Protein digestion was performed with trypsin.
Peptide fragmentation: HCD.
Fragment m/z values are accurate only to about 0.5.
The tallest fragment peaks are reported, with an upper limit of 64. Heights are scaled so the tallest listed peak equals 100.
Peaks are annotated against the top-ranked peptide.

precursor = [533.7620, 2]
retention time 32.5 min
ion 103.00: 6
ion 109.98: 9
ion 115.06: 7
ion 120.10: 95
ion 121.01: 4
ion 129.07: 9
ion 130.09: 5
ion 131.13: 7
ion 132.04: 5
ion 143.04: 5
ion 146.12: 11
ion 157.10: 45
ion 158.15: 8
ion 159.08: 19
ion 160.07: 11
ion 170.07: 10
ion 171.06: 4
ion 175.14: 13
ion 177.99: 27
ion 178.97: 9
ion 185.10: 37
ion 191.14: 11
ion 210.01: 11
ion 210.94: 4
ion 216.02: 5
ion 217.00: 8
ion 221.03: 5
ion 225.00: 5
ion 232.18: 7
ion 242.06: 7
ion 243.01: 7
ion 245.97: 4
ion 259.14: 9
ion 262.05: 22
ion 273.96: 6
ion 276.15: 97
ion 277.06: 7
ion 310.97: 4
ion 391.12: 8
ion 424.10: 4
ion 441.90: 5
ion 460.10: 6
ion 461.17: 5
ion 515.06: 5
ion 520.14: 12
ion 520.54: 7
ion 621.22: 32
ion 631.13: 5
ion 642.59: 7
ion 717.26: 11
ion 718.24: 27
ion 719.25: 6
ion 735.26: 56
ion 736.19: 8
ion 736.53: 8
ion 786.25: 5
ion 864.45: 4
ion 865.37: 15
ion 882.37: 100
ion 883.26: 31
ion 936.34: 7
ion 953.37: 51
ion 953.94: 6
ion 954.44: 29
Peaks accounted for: 175.14 (y1+ +R), 276.15 (y2+ +T), 391.12 (y3+ +D), 520.14 (y4+ +E), 621.22 (y5+ +T), 735.26 (y6+ +N), 882.37 (y7+ +F), 953.37 (y8+ +A), 185.10 (b2+ +IA), 259.14 (y2-NH3+), 717.26 (y6-H2O+), 718.24 (y6-NH3+), 865.37 (y7-NH3+), 936.34 (y8-NH3+), 157.10 (a2+), 120.10 (immonium F), 719.25 (y6-NH3+ isotope), 736.19 (y6+ isotope), 883.26 (y7+ isotope)
Leading candidate: IAFNTEDTR
Confidence: 99%
Alternative assignments: nothing close
Modifications: none
Molecular formula: C45H71N13O17
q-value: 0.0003